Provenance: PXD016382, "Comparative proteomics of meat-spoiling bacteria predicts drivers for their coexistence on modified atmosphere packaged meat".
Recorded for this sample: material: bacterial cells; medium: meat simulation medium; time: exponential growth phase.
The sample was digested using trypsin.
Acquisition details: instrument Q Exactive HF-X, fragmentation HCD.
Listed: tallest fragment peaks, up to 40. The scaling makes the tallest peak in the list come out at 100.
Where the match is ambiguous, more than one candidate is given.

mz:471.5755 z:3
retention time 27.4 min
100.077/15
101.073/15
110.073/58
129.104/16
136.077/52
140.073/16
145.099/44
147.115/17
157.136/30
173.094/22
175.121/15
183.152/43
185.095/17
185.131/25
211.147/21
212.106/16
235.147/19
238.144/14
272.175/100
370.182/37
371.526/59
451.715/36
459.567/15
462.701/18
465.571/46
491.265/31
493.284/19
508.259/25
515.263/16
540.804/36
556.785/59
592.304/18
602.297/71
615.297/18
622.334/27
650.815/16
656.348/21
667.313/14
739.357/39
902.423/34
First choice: QTAPIYHSNEPR
How sure: secure
Modified residues: none | Molecular formula: C61H93N19O20 | Bond coverage: 9 of 11 | Order taken from the database: Q1-T2, N9-E10
Matched peaks: 101.073 -> a_1 | 110.073 -> immonium H | 136.077 -> immonium Y | 145.099 -> internal TA-CO | 173.094 -> internal TA | 175.121 -> y_1 | 183.152 -> internal PI-CO | 211.147 -> internal PI | 212.106 -> b_2-H2O | 272.175 -> y_2 | 370.182 -> y_6++ | 371.526 -> y_9+++ | 451.715 -> y_7++ | 465.571 -> prec-H2O+++ | 493.284 -> b_5-H2O | 508.259 -> y_8++ | 515.263 -> y_4 | 556.785 -> y_9++ | 592.304 -> y_10++ | 602.297 -> y_5 | 656.348 -> b_6-H2O | 739.357 -> y_6 | 902.423 -> y_7